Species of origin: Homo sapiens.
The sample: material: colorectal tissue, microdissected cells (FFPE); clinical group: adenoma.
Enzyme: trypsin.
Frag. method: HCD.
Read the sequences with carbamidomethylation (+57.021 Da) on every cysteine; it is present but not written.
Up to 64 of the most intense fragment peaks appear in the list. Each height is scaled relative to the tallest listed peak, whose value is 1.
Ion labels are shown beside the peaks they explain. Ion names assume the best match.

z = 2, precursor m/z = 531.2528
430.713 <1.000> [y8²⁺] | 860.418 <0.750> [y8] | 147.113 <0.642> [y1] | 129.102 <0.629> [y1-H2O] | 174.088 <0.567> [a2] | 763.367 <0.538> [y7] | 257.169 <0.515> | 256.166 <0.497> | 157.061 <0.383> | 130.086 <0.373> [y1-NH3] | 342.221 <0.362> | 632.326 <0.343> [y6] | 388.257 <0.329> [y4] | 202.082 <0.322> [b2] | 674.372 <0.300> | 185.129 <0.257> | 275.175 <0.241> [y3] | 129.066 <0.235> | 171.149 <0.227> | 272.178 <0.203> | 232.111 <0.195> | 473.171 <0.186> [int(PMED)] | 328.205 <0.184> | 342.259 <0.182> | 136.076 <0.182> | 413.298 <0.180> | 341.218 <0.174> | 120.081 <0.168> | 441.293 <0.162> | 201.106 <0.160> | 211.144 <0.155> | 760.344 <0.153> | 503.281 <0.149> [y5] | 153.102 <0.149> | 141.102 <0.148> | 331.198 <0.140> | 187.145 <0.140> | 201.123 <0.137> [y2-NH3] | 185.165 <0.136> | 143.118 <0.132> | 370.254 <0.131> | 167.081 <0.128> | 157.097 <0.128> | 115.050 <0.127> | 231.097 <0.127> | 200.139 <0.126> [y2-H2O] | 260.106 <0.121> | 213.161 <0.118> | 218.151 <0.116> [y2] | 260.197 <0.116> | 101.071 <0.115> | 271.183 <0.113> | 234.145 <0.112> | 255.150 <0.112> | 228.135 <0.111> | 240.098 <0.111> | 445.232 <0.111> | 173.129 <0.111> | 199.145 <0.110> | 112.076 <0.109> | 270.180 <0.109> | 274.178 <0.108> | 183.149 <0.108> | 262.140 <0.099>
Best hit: NSPMEDLGAK - 99%
Modifications: none; Theoretical neutral mass: 1060.4859 Da; Precursor mass error: +4.8 ppm; Explained intensity: 44%; Bonds covered: 8 of 9; Taxon: Homo sapiens; Neutral mass: 1060.491 Da